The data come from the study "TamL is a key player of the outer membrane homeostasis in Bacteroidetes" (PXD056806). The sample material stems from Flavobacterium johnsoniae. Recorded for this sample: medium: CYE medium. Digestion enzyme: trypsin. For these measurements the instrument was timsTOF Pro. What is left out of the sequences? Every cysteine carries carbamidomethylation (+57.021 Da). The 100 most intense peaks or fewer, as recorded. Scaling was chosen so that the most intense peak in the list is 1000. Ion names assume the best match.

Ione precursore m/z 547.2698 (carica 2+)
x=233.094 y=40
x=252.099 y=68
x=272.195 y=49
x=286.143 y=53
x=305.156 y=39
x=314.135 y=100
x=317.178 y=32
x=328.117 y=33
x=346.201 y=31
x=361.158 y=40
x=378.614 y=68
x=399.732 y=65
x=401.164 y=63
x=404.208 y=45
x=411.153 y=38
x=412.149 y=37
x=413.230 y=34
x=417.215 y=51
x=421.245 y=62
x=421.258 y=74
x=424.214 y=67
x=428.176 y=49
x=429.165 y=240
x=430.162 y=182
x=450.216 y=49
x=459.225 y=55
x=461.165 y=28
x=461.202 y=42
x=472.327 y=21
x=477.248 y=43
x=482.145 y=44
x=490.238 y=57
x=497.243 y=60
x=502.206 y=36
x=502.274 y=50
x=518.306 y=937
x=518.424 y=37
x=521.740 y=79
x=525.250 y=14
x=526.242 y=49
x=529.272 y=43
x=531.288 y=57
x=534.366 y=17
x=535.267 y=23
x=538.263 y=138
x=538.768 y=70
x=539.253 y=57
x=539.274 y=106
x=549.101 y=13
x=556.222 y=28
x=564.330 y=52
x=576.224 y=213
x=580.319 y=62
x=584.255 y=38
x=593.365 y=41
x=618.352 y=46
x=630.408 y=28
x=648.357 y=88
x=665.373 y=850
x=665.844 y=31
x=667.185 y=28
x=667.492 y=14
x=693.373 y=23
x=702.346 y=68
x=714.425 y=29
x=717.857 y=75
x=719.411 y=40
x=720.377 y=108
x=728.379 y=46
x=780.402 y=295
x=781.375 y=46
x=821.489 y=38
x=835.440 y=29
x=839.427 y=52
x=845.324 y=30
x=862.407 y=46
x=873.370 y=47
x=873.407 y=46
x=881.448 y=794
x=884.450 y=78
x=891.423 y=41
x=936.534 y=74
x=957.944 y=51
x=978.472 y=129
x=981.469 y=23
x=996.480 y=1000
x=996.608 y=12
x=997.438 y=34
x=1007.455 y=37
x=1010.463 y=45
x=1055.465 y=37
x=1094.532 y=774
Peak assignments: 286.14 (a3), 305.16 (y2-NH3), 314.14 (b3), 401.16 (a4), 411.15 (b4-H2O), 421.26 (y3), 429.17 (b4), 459.23 (int(DFPV)), 461.20 (int(TDFP)), 490.24 (y8-NH3²⁺), 518.31 (y4), 538.26 (p-H2O²⁺), 538.77 (p-H2O²⁺ isotope), 576.22 (b5), 648.36 (y5-NH3), 665.37 (y5), 780.40 (y6), 881.45 (y7), 978.47 (y8-H2O), 996.48 (y8)
Candidates, best first:
1) PDTDFPVFR, confident
Matched intensity: 56%
Source protein: RagB/SusD domain protein (Fjoh_1406, A5FK32)
Position in protein: 407-415
Measured neutral mass: 1092.525 Da
Order not fixed by the main ion series: V7-R9